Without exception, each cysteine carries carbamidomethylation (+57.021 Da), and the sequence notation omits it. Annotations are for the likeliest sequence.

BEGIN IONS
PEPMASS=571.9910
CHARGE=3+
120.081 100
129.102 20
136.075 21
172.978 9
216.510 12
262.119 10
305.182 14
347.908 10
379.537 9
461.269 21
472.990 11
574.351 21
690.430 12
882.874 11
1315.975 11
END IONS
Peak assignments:
y3 +TGK	305.182
y5 +GV	461.269
y6 +L	574.351
b3 +GGF	262.119
y1-H2O	129.102
imm. F	120.081
imm. Y	136.075
Putative IDs:
1) GGFAYLGLFTLLGVTGK (90%)
Modifications: none | Calculated mass: 1712.9501 Da | Precursor mass error: +0.6 ppm | Backbone bonds with an ion: 4 of 16 | Taxon: Nematostella vectensis | Residues the ladder does not order: G1-F3, A4-L11, G13-V14, T15-K17

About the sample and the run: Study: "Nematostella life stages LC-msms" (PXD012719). In terms of species, the sample is from Nematostella vectensis. For digestion, trypsin was used. The peptides were measured on Q Exactive. Charge deconvolution was applied to those fragments whose charge was readable.